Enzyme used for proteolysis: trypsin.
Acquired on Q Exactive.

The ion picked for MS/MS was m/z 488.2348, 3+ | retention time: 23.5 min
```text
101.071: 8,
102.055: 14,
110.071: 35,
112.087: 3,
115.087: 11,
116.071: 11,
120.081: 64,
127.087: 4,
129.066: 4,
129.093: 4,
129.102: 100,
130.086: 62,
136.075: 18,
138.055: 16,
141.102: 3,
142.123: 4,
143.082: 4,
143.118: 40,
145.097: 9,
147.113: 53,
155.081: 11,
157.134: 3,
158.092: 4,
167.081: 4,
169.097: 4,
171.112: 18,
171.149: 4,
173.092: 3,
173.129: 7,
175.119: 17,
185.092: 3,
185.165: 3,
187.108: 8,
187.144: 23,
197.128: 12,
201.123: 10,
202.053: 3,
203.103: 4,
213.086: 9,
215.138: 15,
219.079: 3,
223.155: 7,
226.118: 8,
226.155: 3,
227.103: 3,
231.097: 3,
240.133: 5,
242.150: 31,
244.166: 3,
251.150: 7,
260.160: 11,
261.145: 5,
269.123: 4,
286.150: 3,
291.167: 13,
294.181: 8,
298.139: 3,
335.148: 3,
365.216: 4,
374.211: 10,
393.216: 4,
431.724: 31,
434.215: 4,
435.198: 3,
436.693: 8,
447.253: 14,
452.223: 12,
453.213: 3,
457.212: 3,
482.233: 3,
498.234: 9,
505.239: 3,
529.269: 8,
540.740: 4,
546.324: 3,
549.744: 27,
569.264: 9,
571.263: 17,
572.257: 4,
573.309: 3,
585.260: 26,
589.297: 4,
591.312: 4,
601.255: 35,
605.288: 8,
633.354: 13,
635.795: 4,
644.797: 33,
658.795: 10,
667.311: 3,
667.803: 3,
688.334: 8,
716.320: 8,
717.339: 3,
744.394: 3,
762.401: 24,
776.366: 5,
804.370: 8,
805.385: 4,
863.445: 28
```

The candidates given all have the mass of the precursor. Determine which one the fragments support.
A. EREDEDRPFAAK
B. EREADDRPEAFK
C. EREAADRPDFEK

It is B, EREADDRPEAFK. Looking at matched b and y ions, we get 4 for A, 12 for B and 3 for C.

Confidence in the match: 99%
Peak identities: 129.102: y1-H2O; 120.081: immonium F; 130.086: y1-NH3; 147.113: y1; 601.255: b5; 431.724: y7 2+; 549.744: b9 2+; 585.260: b10 2+; 102.055: a1; 374.211: y6 2+; 658.795: b11 2+; 294.181: y2; 436.693: b7 2+; 591.312: y5; 540.740: b9-H2O 2+; 269.123: b2-NH3; 365.216: y3; 573.309: y5-H2O; 112.087: immonium R-NH3; 482.233: prec-H2O 3+; 298.139: internal PEA; 286.150: b2
Apparently also in the isolation window: ITESVGVGSK, 2+, precursor 488.77. Ions: 215.138: b2; 291.167: y3; 447.253: y5; 546.324: y6; 633.354: y7; 762.401: y8; 863.445: y9